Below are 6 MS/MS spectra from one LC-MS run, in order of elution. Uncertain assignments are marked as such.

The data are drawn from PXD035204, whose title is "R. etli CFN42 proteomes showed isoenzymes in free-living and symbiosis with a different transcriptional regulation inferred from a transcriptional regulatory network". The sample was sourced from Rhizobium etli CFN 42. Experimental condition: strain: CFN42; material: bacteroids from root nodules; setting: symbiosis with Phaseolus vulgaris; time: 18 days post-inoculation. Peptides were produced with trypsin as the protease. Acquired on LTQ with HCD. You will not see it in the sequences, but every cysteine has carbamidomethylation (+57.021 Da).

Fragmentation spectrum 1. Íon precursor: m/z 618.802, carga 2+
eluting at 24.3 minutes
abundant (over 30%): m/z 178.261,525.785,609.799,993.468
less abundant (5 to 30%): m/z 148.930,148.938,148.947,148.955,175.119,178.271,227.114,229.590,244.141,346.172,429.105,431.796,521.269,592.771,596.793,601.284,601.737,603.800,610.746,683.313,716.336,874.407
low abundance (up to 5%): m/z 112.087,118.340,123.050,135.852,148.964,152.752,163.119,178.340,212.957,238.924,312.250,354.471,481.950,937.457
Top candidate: SRGGQTESASTR (prob. 0.80)
Peak assignments:
112.087,R-NH3 immonium
175.119,y1
227.114,b2-NH3
244.141,b2
346.172,y3-NH3
521.269,y5
609.799,precursor-H2O++
716.336,b7
874.407,b9
993.468,y10

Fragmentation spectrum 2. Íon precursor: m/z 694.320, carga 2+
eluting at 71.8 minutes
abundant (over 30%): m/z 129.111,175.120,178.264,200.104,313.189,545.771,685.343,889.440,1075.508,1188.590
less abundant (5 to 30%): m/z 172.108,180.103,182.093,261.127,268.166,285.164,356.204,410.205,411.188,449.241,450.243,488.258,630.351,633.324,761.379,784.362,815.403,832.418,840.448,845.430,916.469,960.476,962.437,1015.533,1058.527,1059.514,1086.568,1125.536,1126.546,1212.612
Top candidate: (pyro)-QADDRVEMEGVR (prob. 0.70)
Peak assignments:
175.120,y1
410.205,y7++
488.258,y8++
545.771,y9++

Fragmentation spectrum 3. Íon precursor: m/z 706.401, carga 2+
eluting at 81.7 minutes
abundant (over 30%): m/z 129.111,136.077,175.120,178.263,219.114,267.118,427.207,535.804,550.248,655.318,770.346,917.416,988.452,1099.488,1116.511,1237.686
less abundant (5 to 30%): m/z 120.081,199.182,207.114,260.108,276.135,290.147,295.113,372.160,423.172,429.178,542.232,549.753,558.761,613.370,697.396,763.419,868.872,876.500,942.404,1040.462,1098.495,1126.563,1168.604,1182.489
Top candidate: ILDETARPIIDR (prob. 0.85)
Peak assignments:
175.120,y1
199.182,a2
290.147,y2
535.804,y9++
613.370,y5
697.396,precursor-H2O++
1168.604,y10-NH3
1237.686,b11
Probably mixed in: YMQAFDIDHDR, charge 2, m/z 705.81; its peaks: b2 295.113, b3 423.172, y3 427.207, y4 542.232, y5 655.318, y6 770.346, y7 917.416, y8 988.452, y9 1116.511

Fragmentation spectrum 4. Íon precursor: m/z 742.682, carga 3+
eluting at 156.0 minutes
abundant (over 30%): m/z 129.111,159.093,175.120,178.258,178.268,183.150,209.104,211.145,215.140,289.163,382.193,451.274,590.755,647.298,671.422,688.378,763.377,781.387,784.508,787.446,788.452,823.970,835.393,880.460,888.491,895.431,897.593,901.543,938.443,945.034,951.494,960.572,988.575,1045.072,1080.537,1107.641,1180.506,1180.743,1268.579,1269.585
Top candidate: unidentified

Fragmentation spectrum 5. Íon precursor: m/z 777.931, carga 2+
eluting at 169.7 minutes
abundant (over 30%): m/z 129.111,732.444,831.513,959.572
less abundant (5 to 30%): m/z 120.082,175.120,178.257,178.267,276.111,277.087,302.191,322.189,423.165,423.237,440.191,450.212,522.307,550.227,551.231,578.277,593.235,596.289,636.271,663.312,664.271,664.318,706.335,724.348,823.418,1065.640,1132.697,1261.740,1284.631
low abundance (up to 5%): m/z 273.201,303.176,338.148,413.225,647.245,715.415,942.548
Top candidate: unknown

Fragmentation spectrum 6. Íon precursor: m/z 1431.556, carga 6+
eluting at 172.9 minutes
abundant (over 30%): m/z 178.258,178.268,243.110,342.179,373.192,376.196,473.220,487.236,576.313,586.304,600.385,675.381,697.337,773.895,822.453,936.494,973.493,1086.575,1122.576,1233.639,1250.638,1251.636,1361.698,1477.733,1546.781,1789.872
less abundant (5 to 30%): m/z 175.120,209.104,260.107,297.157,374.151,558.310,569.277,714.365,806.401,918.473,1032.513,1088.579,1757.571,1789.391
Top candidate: no peptide assigned